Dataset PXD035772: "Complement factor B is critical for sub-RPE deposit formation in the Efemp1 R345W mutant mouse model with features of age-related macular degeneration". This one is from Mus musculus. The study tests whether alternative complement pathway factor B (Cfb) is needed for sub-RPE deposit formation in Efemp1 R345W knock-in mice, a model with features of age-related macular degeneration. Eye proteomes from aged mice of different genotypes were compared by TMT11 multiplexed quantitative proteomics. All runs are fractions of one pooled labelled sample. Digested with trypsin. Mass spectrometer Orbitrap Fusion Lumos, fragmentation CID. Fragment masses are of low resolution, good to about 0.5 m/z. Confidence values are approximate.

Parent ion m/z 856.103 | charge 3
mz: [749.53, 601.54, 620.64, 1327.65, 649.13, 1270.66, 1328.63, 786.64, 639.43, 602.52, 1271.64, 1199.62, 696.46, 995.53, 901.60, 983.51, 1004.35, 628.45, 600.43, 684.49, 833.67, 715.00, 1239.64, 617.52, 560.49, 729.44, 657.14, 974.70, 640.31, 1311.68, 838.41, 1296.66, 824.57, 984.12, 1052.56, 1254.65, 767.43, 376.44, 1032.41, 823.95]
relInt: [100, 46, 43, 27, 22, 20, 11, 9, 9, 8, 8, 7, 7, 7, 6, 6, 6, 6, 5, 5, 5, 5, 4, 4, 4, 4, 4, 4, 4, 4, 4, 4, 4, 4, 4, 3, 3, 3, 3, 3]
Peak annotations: no assignments
What it could be: not identified
Observed mass: 2565.287 Da